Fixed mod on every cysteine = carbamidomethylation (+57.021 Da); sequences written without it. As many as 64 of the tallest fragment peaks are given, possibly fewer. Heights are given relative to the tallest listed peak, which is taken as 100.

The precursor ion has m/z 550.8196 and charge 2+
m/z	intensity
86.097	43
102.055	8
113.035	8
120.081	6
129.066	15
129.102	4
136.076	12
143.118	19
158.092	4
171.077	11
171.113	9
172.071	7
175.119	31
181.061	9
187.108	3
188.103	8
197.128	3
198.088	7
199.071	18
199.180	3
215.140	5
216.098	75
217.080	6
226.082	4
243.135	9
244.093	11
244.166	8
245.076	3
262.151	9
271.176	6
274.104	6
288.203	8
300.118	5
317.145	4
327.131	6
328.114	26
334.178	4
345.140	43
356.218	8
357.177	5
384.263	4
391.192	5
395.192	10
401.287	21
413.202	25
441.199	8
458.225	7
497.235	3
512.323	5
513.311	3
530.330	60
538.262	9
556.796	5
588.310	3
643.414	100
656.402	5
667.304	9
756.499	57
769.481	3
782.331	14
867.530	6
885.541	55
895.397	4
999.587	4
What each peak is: 643.414: y5, 216.098: b2, 530.330: y4, 756.499: y6, 885.541: y7, 345.140: b3, 86.097: immonium L/I, 175.119: y1, 328.114: b3-NH3, 401.287: y3, 199.071: b2-NH3, 244.093: internal NE, 243.135: internal EL, 188.103: a2, 441.199: b4-NH3, 288.203: y2, 102.055: immonium E, 356.218: internal ELI, 458.225: b4, 198.088: b2-H2O, 327.131: b3-H2O, 867.530: y7-H2O, 271.176: y2-NH3, 357.177: internal NEL, 215.140: internal EL-CO, 512.323: y4-H2O, 158.092: y1-NH3, 999.587: y8, 226.082: internal NE-H2O, 384.263: y3-NH3, 317.145: a3
Candidate: TNELIELLR
Match probability: 99%
Theoretical neutral mass: 1099.6237 Da
Cleavages seen: 8 of 8
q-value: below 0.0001
Precursor neutral mass: 1099.625 Da
Order taken from the database: none
Probably co-isolated: AVSEGVAAALDEFESR, 3+, precursor 550.94. Ions: 171.113: b2, 262.151: y2, 391.192: y3, 538.262: y4, 667.304: y5, 782.331: y6

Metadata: The specimen is from Frankia alni ACN14a. Experimental condition: strain: ACN14a. The sample was digested using trypsin. Spectrometer: Q Exactive.